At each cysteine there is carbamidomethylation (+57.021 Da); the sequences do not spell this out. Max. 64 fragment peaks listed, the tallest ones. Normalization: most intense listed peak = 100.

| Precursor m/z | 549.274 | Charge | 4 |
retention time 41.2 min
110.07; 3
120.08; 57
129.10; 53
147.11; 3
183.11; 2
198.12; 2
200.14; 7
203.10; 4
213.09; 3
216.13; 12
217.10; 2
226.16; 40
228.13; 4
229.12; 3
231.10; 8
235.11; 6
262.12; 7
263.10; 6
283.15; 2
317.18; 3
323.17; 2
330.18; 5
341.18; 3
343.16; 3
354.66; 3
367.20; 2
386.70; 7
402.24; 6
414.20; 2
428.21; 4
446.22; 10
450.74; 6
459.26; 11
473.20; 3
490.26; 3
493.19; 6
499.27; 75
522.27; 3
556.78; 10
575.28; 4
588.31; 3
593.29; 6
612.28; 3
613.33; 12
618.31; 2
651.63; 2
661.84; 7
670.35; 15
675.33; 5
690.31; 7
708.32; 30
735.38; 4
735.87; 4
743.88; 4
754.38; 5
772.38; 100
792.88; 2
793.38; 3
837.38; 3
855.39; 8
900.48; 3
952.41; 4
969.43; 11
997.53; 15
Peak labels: F immonium (120.08); y1-H2O (129.10); y1 (147.11); b2-H2O (198.12); NI-CO internal (200.14); TE-CO internal (203.10); DP internal (213.09); b2 (216.13); PK internal (226.16); NI internal (228.13); ID internal (229.12); TE internal (231.10); FD-CO internal (235.11); FN internal (262.12); FD internal (263.10); b3 (317.18); DPK internal (341.18); NID internal (343.16); b6++ (354.66); y8++ (386.70); y4 (402.24); b4-H2O (428.21); b4 (446.22); y9++ (450.74); y5 (459.26); y10-H2O++ (490.26); TEFD internal (493.19); y10++ (499.27); y11++ (556.78); b5-H2O (575.28); b5 (593.29); y12++ (613.33); y13-NH3++ (661.84); y13++ (670.35); y7 (675.33); b6-H2O (690.31); b6 (708.32); y14++ (743.88); y8-H2O (754.38); y8 (772.38); y15-NH3++ (792.88); y15-NH3++ M+1 (793.38); b7-H2O (837.38); b7 (855.39); y9 (900.48); b8-NH3 (952.41); b8 (969.43); y10 (997.53)
Candidate sequences:
1) SKTEFDFNIDPKPSEGPGTK (prob. 0.99)
Mods: none
Elemental formula: C97H148N24O34
Theoretical neutral mass: 2193.0590 Da
Explained intensity: 93%
Backbone bonds with an ion: 15 of 19
Order not fixed by the main ion series: S1-K2, S14-E15, P17-T19

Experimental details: Taxonomy: Homo sapiens. The peptides come from proteins digested with trypsin. Method used for fragmentation: HCD.